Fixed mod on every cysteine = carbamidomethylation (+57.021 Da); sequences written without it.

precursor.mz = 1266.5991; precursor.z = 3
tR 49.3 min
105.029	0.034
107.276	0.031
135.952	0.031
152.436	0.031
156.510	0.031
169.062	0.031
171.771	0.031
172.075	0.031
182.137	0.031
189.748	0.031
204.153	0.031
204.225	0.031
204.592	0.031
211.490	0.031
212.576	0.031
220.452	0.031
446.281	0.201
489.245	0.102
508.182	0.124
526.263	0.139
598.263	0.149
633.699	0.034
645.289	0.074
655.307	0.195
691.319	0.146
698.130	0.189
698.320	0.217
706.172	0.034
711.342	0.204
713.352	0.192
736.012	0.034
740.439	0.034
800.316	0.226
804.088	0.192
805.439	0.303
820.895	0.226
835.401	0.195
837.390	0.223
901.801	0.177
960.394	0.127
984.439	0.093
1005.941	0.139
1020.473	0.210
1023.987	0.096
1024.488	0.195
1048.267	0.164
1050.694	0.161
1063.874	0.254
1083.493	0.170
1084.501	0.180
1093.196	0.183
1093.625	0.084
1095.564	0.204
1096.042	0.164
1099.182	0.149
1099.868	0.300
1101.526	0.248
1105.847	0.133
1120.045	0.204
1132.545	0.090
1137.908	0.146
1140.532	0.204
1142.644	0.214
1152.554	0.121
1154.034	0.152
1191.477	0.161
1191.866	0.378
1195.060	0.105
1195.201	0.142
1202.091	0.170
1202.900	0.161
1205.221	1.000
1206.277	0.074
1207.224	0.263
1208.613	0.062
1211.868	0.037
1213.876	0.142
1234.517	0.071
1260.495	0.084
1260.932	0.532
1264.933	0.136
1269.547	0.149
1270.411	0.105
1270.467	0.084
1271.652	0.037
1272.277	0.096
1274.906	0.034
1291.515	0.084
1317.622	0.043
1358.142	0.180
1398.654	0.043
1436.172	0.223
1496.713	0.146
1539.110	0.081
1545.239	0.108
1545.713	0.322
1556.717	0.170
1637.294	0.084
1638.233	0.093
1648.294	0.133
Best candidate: ALPENWTDGVGQQVDAAFLNQLGSEHNAM[Oxidation]QDALGGK (tentative)
Assigned peaks: 711.342 [b6] | 835.401 [y8] | 984.439 [b9] | 1020.473 [y10] | 1083.493 [b10] | 1084.501 [b10 isotope] | 1140.532 [b11] | 1205.221 [y34+++] | 1260.932 [precursor-NH3+++] | 1269.547 [y12-NH3] | 1358.142 [y26++] | 1398.654 [y27-H2O++] | 1436.172 [y28++]

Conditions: In terms of species, the sample is from Mycobacterium phage Bxb1. Highly purified mycobacteriophage Bxb1 particles were digested to identify the proteins associated with the phage particle. A single run of purified phage particles was analysed. Pelleted phage particles lysed in 5% SDS/TEAB, S-trap trypsin digestion, desalting; nanoElute 2 with Aurora C18 column, 60 min gradient, timsTOF Pro 2 DDA-PASEF. Experimental condition: material: purified phage particles; extract: SDS lysate, S-trap tryptic digest. Cleaved with trypsin. Instrument: timsTOF Pro 2.